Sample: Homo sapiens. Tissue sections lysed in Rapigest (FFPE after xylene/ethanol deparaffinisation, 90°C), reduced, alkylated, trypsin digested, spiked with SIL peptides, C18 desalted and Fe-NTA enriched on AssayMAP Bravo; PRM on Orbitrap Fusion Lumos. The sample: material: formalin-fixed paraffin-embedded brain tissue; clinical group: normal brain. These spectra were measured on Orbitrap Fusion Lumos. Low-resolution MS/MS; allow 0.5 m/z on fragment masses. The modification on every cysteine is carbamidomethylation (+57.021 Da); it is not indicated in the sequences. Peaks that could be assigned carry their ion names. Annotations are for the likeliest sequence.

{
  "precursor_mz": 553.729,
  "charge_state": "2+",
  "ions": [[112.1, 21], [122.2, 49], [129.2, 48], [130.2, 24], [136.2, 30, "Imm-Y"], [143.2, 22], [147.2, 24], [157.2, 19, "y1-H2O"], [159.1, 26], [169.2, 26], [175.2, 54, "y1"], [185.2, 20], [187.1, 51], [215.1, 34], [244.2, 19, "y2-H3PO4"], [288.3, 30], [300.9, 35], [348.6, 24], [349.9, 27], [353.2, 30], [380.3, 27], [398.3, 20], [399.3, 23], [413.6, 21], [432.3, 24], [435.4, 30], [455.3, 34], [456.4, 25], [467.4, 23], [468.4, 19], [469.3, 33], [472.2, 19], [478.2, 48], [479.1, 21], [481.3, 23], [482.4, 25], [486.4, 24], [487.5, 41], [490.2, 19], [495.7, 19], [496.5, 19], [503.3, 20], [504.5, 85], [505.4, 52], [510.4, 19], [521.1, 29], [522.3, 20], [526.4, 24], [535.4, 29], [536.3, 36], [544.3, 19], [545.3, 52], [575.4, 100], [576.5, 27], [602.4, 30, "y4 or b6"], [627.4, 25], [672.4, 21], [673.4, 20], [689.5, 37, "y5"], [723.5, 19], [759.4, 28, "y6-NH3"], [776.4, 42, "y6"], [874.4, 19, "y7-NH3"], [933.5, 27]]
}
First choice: KSDSSPYS[Phospho]R
Conf.: 0.35
Other contenders: KSDSS[Phospho]PYSR, 0.25; KSDSSPY[Phospho]SR, 0.20; KS[Phospho]DSSPYSR, 0.10
Taxon: Homo sapiens